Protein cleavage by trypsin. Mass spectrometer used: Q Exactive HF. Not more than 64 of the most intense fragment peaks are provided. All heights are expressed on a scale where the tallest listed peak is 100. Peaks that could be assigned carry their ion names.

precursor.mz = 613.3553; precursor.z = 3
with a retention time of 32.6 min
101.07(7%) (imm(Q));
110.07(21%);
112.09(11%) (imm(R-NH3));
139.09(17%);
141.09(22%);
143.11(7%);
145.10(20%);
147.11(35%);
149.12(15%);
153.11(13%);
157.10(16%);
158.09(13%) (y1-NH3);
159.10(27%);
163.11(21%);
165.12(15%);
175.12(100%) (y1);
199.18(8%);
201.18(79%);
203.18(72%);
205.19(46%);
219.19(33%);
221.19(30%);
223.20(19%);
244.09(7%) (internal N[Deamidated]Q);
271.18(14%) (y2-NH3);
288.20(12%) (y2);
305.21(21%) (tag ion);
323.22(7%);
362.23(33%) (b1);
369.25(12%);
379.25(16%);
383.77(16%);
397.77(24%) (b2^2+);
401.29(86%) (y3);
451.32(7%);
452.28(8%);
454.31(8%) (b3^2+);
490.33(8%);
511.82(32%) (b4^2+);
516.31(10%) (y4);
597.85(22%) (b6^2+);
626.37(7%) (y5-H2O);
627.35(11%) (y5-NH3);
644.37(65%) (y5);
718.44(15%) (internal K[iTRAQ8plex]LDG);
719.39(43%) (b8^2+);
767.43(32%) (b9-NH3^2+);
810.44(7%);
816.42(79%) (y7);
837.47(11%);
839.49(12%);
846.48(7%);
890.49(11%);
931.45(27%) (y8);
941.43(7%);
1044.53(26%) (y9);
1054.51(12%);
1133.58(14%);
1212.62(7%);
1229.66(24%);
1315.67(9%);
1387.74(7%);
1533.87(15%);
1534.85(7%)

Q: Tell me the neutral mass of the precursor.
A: A neutral mass of 1837.044 Da follows from (m/z − 1.00728) × 3.

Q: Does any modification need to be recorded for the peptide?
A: Yes, this peptide carries an iTRAQ 8-plex tag on the N-terminus, an iTRAQ 8-plex tag on K2 and deamidation on N6.

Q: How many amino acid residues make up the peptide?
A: 11 amino acid residues.

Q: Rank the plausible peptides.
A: [iTRAQ8plex]-GK[iTRAQ8plex]LDGN[Deamidated]QDLIR (prob. 99%)

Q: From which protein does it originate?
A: Isocitrate dehydrogenase [NADP] (IDH2, A0A452DQC8), residues 383 to 393.

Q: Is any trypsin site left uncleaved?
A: 1 skipped, after K2.